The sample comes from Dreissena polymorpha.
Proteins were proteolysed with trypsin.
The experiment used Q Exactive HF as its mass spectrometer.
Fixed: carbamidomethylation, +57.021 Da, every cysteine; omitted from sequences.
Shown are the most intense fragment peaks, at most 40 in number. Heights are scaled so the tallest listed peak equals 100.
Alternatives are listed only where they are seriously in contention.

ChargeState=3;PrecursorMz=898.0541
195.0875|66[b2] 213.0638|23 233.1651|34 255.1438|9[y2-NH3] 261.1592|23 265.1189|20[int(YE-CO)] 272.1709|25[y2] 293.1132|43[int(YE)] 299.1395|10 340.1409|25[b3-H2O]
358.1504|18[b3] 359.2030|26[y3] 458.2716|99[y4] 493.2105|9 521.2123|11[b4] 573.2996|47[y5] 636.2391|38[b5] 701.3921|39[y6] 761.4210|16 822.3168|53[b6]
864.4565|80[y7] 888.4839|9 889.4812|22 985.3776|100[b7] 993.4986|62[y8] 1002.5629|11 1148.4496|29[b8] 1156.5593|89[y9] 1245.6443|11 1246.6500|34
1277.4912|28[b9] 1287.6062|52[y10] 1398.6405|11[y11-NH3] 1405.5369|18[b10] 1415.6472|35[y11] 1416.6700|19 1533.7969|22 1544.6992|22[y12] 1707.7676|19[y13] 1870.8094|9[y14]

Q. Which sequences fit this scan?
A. HGYYDWYYEQMYEYKDVSPR
Match probability: 0.99
Not ruled out: none

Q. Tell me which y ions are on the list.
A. y2, y3, y4, y5, y6, y7, y8, y9, y10, y11, y12, y13 and y14.